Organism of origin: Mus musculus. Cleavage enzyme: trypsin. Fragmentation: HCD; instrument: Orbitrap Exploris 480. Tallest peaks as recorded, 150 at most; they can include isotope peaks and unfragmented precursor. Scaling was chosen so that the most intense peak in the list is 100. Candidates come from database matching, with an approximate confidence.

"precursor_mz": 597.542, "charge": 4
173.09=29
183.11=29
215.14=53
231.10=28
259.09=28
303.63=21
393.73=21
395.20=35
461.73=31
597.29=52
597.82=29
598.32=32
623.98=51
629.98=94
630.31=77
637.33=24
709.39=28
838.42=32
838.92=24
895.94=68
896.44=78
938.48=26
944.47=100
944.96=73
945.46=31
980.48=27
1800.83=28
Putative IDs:
1. GAEELPDEESRVHSTLLEYGR	probable, 90%
PTMs: none
Intensity explained: 70%
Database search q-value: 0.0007
Source protein: Coiled-coil domain-containing protein 93 (Ccdc93, Q7TQK5)
Explained peaks:
215.14: int(TL)
231.10: int(EE-CO)
259.09: int(EE)
395.20: y3
629.98: y16^3
630.31: y16^3 13C
637.33: y5
709.39: y12^2
838.42: y14^2
838.92: y14^2 13C
895.94: y15^2
896.44: y15^2 13C
938.48: y8
944.47: y16^2
944.96: y16^2 13C
945.46: y16^2 13C2